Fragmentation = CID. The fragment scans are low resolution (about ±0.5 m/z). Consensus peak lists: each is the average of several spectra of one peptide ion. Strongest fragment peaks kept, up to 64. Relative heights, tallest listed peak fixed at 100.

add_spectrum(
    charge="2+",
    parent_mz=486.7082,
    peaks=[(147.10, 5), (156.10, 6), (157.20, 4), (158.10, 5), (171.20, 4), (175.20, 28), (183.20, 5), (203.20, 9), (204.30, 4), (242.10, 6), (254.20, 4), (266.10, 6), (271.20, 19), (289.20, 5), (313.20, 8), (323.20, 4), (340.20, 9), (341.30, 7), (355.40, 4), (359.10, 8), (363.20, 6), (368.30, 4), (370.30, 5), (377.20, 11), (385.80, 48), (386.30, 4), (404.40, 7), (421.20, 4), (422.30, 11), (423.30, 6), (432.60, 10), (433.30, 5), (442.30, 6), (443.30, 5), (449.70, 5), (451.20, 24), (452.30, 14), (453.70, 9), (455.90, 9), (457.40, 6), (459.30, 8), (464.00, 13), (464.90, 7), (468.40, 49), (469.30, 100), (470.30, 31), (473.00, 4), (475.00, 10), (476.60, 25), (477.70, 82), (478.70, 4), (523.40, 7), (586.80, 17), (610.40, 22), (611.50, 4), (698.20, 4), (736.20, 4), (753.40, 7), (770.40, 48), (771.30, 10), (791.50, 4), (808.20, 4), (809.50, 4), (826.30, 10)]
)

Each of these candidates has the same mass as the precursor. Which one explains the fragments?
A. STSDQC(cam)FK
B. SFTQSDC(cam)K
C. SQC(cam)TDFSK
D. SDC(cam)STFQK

D - SDC(cam)STFQK. The b and y ion matches total 3 for A, 5 for B, 3 for C and 12 for D.

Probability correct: 99%
Ions assigned: {"147.10": "y1+", "175.20": "a2+", "203.20": "b2+", "363.20": "b3+", "385.80": "y6++", "422.30": "y3+", "477.70": "precursor-H2O++", "523.40": "y4+", "610.40": "y5+", "611.50": "y5+ M+1", "698.20": "b6+", "753.40": "y6-NH3+", "770.40": "y6+", "771.30": "y6+ M+1", "826.30": "b7+"}